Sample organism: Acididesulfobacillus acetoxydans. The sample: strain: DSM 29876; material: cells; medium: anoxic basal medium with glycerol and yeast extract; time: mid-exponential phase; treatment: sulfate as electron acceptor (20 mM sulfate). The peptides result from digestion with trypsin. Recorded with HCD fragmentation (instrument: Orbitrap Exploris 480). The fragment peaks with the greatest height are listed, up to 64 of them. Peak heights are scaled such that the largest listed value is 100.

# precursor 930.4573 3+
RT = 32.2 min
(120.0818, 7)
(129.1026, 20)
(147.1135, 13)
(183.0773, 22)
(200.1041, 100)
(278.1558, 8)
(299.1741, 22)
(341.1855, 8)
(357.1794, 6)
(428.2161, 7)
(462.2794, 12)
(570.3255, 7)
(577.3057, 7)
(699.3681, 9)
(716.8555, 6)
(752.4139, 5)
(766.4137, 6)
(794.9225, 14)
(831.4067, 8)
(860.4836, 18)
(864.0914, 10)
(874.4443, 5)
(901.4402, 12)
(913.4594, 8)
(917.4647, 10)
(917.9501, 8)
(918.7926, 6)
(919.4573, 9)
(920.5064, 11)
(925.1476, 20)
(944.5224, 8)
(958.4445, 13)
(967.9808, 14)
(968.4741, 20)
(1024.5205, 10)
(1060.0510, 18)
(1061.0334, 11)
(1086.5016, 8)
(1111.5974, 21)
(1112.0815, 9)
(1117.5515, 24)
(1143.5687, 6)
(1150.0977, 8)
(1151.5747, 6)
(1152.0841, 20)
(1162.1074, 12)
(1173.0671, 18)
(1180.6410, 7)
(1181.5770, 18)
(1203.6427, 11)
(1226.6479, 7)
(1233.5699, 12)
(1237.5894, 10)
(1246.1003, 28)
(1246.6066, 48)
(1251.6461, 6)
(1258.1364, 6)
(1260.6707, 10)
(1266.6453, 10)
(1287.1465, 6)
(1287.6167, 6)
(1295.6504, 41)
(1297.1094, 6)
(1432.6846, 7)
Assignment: AQVEQDALTSAKDAKFQSYMDALMK
Assignment confidence: very high, 99%
Mods: none
Chemical formula: C120H193N31O41S2
Error: +3.2 ppm
Bonds covered: 16 of 24
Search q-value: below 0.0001
Measured neutral mass: 2788.350 Da
Residues the ladder does not order: A1-Q2, S10-D13, A14-K15, S18-M20, A22-L23
Assigned peaks:
m/z 120.0818: immonium F
m/z 129.1026: y1-H2O+
m/z 147.1135: y1+
m/z 183.0773: b2-NH3+
m/z 200.1041: b2+
m/z 278.1558: y2+
m/z 299.1741: b3+
m/z 357.1794: int. QVE
m/z 428.2161: b4+
m/z 462.2794: y4+
m/z 577.3057: y5+
m/z 716.8555: y12++
m/z 864.0914: y23+++
m/z 917.4647: y16++
m/z 958.4445: y8+
m/z 967.9808: y17++
m/z 968.4741: y17++ isotope
m/z 1024.5205: y18++
m/z 1060.0510: y19++
m/z 1086.5016: y9+
m/z 1117.5515: y20++
m/z 1173.0671: y21-NH3++
m/z 1181.5770: y21++
m/z 1233.5699: y10+
m/z 1237.5894: y22-NH3++
m/z 1246.1003: y22++
m/z 1246.6066: y22++ isotope
m/z 1295.6504: y23++
Probably co-isolated: PDKKTPKLDELEHGPWPSFVTEIK (3+), giving b3+ 341.1855, b5+ 570.3255, y10+ 1203.6427, y11+ 1260.6707